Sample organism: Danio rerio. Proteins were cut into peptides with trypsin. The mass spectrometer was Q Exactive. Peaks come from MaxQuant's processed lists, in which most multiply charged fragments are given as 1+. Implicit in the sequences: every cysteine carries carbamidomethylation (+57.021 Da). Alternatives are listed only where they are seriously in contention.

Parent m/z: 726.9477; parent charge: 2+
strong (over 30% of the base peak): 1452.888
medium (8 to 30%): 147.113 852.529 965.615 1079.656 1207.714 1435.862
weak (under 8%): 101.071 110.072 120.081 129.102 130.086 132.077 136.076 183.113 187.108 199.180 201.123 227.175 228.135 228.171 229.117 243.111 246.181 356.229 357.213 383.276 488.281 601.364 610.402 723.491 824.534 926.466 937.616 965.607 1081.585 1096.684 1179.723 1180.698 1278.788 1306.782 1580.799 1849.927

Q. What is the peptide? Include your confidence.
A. {"ILRVQLELNQVK": 0.99}

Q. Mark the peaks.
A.
1452.888,parent
1207.714,b10
1079.656,b9
852.529,b7
147.113,y1
965.615,b8
246.181,y2
129.102,y1-H2O
1306.782,b11
130.086,y1-NH3
101.071,imm. Q
1278.788,a11
723.491,b6
610.402,b5
1179.723,a10
383.276,b3
199.180,a2
357.213,y3-NH3
227.175,b2
937.616,a8
488.281,y4
601.364,y5
824.534,a7
228.171,y2-H2O
356.229,y3-H2O

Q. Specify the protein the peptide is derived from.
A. Myosin heavy chain, fast skeletal muscle (zgc:66156, A0AB32TF38), residues 1561 to 1572 (not unique: other genes encoding it, 10).